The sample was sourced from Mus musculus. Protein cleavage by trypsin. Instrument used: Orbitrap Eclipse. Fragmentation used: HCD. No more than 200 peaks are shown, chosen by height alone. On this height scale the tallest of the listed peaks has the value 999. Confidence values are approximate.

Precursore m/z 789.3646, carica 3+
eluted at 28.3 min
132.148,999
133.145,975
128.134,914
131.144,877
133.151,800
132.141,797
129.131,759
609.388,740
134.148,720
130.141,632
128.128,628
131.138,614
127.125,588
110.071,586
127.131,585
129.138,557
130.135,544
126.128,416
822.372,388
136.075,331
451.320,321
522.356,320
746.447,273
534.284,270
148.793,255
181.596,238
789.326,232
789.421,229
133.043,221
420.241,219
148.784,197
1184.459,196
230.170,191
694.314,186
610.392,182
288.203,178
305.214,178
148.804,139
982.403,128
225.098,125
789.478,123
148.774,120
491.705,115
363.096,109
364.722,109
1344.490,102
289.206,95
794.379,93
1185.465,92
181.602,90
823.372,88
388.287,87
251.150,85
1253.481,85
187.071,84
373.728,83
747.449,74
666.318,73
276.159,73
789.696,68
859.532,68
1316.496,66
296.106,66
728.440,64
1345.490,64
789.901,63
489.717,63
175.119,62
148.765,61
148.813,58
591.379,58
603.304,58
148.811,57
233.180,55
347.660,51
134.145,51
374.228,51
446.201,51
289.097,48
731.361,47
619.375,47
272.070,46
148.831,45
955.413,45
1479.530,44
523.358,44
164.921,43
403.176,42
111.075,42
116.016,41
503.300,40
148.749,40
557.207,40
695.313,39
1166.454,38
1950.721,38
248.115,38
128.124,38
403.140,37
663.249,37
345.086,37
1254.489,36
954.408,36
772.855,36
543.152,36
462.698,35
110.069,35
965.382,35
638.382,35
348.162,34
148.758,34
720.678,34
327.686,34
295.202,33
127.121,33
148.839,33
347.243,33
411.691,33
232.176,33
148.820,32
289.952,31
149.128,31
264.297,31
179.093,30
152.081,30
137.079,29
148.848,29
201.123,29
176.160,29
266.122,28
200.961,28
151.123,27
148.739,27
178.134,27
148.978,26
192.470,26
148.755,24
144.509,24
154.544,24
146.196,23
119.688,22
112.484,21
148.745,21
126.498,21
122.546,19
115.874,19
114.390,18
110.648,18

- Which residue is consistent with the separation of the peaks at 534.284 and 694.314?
  The peaks are 160.030 apart, matching cysteine (C) with carbamidomethylation with residue mass 160.031.

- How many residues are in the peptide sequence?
  14 residues long.

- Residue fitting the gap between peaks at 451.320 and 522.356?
  The gap is 71.036, which matches alanine (A), residue mass 71.037.

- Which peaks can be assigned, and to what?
  451.320 y1+ +K(tmtpro) | 522.356 y2+ +A | 609.388 y3+ +S | 746.447 y4+ +H | 373.728 y4++ | 859.532 y5+ +L | 772.855 y10++ | 420.241 b1+ +(tmtpro)-D | 534.284 b2+ +N | 694.314 b3+ +C(cam) | 822.372 b4+ +Q | 982.403 b5+ +C(cam) | 1184.459 b7+ +SD | 1344.490 b8+ +C(cam) | 591.379 y3-H2O+ | 728.440 y4-H2O+ | 364.722 y4-H2O++ | 965.382 b5-NH3+ | 1166.454 b7-H2O+ | 666.318 a3+ | 794.379 a4+ | 954.408 a5+ | 1316.496 a8+ | 225.098 int(HS) | 251.150 int(LH) | 289.097 int(C(cam)Q) | 345.086 int(C(cam)SD-H2O) | 363.096 int(C(cam)SD) | 403.140 int(NC(cam)Q) | 110.071 imm H | 133.043 imm C(cam) | 136.075 imm Y | 305.214 intact tag | 126.128 reporter | 127.121 reporter | 127.125 reporter | 127.131 reporter | 128.124 reporter | 128.128 reporter | 128.134 reporter | 129.131 reporter | 129.138 reporter | 130.135 reporter | 130.141 reporter | 131.138 reporter | 131.144 reporter | 132.141 reporter | 132.148 reporter | 133.145 reporter | 133.151 reporter | 134.145 reporter | 134.148 reporter | 111.075 imm H isotope | 137.079 imm Y isotope | 374.228 y4++ isotope | 523.358 y2+ isotope | 610.392 y3+ isotope | 695.313 b3+ isotope | 747.449 y4+ isotope | 823.372 b4+ isotope | 1185.465 b7+ isotope | 1345.490 b8+ isotope

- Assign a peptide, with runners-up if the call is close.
  (tmtpro)-DNC(cam)QC(cam)SDC(cam)YLHSAK(tmtpro), probability 0.99

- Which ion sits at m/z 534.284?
  You are looking at b2+ at m/z 534.284, which corresponds to the first 2 residues (DN), charge 1+.